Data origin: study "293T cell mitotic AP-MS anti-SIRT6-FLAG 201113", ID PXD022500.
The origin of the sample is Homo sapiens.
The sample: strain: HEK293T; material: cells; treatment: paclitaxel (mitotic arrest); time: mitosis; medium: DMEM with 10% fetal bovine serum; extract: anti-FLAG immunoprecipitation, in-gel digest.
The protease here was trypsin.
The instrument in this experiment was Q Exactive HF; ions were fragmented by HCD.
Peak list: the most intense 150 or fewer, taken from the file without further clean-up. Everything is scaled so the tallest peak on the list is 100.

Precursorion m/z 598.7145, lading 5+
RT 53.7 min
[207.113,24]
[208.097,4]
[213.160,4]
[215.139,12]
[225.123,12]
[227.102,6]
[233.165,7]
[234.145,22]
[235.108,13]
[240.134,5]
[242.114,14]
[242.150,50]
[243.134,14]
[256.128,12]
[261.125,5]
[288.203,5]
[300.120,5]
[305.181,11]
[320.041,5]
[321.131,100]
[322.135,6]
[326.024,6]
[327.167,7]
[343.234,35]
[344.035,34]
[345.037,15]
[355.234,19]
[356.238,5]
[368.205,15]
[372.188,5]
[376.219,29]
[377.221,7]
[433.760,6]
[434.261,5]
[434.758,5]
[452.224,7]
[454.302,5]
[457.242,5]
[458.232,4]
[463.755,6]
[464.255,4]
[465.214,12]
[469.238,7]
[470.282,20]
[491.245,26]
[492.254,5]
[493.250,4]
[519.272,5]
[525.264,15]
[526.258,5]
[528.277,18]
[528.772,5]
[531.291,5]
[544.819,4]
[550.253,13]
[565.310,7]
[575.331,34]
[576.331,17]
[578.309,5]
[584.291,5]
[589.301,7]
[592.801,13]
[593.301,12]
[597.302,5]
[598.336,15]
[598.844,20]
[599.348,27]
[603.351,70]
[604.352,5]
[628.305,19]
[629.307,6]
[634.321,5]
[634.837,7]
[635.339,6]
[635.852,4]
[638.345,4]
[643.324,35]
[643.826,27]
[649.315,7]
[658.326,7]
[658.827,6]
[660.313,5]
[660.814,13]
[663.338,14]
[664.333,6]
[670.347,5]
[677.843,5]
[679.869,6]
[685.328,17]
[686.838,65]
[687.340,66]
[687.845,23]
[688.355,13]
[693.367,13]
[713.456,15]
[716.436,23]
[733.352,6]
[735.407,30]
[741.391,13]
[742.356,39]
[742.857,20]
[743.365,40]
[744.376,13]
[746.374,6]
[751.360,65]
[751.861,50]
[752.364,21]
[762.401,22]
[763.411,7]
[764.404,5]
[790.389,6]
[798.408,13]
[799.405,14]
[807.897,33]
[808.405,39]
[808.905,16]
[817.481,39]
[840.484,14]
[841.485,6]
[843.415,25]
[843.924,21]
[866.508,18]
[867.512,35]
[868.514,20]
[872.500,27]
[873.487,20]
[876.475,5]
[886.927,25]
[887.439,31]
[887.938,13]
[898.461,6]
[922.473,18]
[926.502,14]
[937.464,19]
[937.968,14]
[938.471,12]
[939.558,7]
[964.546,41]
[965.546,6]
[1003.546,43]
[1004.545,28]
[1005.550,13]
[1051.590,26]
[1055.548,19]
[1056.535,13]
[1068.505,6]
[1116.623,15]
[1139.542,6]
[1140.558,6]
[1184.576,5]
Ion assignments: y2 +SK 234.145 | y3 +A 305.181 | y4 +A 376.219 | y5 +D 491.245 | y6 +H[+57.0215] 685.328 | y7 +L 798.408 | y8 +K 926.502 | y8^2 463.755 | y9 +E 1055.548 | y9^2 528.277 | y10 +E 1184.576 | y10^2 592.801 | y11^2 +T 643.324 | y12^2 +S 686.838 | y12^3 458.232 | y13^2 +E 751.360 | y14^2 +L 807.897 | y15^2 +A 843.415 | y16^2 +S 886.927 | y17^2 +T 937.464 | b2 +LQ 242.150 | b3 +L 355.234 | b4 +V 454.302 | b7 +KEE 840.484 | b8 +Y 1003.546 | b9 +I 1116.623 | y9-H2O^2 519.272 | y10-NH3^2 584.291 | y11-H2O^2 634.321 | y13-H2O^2 742.356 | b2-NH3 225.123 | b12-NH3^2 679.869 | int. KEEY 550.253 | int. EKLH[+57.0215] 565.310 | b3 13C 356.238 | y4 13C 377.221 | y8^2 13C 464.255 | y10^2 13C 593.301 | y11^2 13C 643.826 | y12^2 13C 687.340 | y12^2 13C2 687.845 | y13-H2O^2 13C 742.857 | y13^2 13C 751.861 | y13^2 13C2 752.364 | y14^2 13C 808.405 | y14^2 13C2 808.905 | b7 13C 841.485 | y15^2 13C 843.924 | y17^2 13C 937.968 | y17^2 13C2 938.471 | b8 13C 1004.545 | b8 13C2 1005.550
Proposed sequence: LQLVKEEYITSALESTEEKLH[+57.0215]DAASK
Probability correct: 40%
Lower-ranked matches: LQLVKEEYITSALESTEEK[+57.0215]LHDAASK (30%)
The peaks do not settle the modification site.